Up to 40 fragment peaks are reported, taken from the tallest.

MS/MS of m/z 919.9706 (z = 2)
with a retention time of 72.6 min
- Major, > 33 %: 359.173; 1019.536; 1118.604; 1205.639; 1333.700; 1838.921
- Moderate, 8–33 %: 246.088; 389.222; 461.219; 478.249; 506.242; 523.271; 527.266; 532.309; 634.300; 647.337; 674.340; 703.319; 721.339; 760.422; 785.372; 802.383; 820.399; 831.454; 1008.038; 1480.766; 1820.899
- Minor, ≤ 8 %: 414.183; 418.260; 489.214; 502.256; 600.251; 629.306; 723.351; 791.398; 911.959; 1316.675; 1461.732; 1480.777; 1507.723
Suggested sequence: MNLFQSVTSALDNSLAK
Match probability: 0.99
Runners-up: none in contention
Chemical formula: C79H131N21O27S
Theoretical neutral mass: 1837.9244 Da
Share of listed intensity explained: 81%
Cleavages seen: 11 of 16
Organism: Homo sapiens
Observed mass: 1837.927 Da
Order not fixed by the main ion series: M1-N2, T8-S9, S14-K17
Peak assignments: 418.260 (y4) | 532.309 (y5) | 647.337 (y6) | 760.422 (y7) | 831.454 (y8) | 1019.536 (y10) | 1118.604 (y11) | 1205.639 (y12) | 1333.700 (y13) | 1480.766 (y14) | 246.088 (b2) | 359.173 (b3) | 506.242 (b4) | 634.300 (b5) | 721.339 (b6) | 820.399 (b7) | 1316.675 (y13-NH3) | 489.214 (b4-NH3) | 703.319 (b6-H2O) | 802.383 (b7-H2O) | 478.249 (a4) | 1838.921 (prec)

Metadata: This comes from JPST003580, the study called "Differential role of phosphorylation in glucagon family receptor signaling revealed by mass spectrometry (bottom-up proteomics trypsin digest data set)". The sample comes from Homo sapiens. Sample details: strain: FreeStyle 293-F; material: cells; treatment: biotinylated GCGR antagonist; dose: 1 µM; time: 10 min. The peptides come from proteins digested with trypsin.